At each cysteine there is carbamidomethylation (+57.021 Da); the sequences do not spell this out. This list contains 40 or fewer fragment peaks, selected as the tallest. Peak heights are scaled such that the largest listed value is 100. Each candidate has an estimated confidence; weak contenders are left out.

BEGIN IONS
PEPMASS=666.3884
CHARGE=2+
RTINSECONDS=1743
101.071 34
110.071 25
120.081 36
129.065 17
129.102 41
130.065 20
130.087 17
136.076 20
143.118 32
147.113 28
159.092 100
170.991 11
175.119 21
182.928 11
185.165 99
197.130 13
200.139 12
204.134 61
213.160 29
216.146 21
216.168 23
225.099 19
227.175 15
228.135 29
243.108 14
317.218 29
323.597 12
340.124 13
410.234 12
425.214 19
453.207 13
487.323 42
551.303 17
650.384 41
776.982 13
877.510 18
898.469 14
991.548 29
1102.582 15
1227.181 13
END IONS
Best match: IVQNNIYGLLGK [99%]
Calculated mass: 1330.7609 Da | Backbone bonds with an ion: 8 of 11 | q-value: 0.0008 | Protein's organism: Anncaliia algerae | Observed mass: 1330.762 Da | Residues whose order the peaks leave open: I1-V2, N5-I6, G8-L9
Fragment matches:
185.165 a2
204.134 y2
487.323 y5
650.384 y6
129.102 y1-H2O
101.071 Imm-Q
317.218 y3
991.548 y9
228.135 internal VQ
213.160 b2
147.113 y1
136.076 Imm-Y
877.510 y8
130.087 y1-NH3
227.175 internal LL
1102.582 y10-NH3
243.108 internal QN
200.139 internal VQ-CO

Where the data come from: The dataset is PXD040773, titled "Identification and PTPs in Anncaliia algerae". The biological source of the sample is Anncaliia algerae. Recorded for this sample: material: purified polar tubes from germinated spores; extract: total extract: 2.5% SDS with 100 mM DTT. The enzyme used for digestion was trypsin. Precursors were fragmented using HCD; instrument: Q Exactive HF.